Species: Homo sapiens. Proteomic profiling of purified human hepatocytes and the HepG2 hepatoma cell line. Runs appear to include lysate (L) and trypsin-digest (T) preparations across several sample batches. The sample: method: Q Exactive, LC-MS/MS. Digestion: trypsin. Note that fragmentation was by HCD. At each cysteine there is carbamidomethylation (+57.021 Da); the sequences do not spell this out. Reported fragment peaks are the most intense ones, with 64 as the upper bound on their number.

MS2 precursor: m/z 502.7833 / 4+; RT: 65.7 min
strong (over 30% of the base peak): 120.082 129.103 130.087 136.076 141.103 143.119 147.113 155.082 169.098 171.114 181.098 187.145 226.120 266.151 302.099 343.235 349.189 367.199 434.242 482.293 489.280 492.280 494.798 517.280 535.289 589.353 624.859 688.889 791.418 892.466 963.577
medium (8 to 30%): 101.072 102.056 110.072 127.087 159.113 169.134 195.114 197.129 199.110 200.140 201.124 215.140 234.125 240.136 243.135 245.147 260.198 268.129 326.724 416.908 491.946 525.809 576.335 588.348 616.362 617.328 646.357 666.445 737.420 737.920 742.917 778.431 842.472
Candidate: PAPPATPGAPTSPAEHRLLK, 0.99
Modified residues: none; Formula: C90H146N26O26; Monoisotopic mass: 2007.0902 Da; Share of listed intensity explained: 48%; Backbone bonds with an ion: 13 of 19; Source protein: Distal membrane-arm assembly complex protein 1 (DMAC1, Q96GE9); Position in protein: 26-45; Taxon: Homo sapiens; Measured neutral mass: 2007.104 Da
Labelled peaks: 102.056 -> imm(E); 110.072 -> imm(H); 129.103 -> y1-H2O; 130.087 -> y1-NH3; 141.103 -> a2; 147.113 -> y1; 169.098 -> b2; 187.145 -> y3^2+; 226.120 -> int PGA; 260.198 -> y2; 266.151 -> b3; 367.199 -> int PPAT; 416.908 -> y11^3+; 434.242 -> b5; 482.293 -> y8^2+; 491.946 -> y14^3+; 492.280 -> y14^3+ M+1; 517.280 -> b6-H2O; 525.809 -> y9^2+; 535.289 -> b6; 576.335 -> y10^2+; 624.859 -> y11^2+; 666.445 -> y5; 688.889 -> y13^2+; 737.420 -> y14^2+; 737.920 -> y14^2+ M+1; 963.577 -> y8